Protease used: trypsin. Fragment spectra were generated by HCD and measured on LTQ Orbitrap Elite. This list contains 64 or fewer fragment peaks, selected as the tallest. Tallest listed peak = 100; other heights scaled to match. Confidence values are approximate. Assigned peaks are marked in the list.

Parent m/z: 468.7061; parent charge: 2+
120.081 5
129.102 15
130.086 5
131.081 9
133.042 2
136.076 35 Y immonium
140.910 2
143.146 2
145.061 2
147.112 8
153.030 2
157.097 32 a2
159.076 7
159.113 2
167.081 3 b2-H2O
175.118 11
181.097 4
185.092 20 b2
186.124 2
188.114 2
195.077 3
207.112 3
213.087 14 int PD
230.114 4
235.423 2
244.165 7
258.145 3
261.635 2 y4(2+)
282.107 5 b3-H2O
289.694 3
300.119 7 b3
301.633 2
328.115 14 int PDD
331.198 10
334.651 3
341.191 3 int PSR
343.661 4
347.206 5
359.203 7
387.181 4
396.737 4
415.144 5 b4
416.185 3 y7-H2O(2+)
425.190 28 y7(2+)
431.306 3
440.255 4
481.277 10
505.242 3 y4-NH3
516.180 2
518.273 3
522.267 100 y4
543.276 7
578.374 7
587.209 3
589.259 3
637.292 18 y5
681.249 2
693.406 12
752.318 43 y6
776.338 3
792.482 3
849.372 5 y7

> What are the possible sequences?
SPDDPSRY, probability 0.95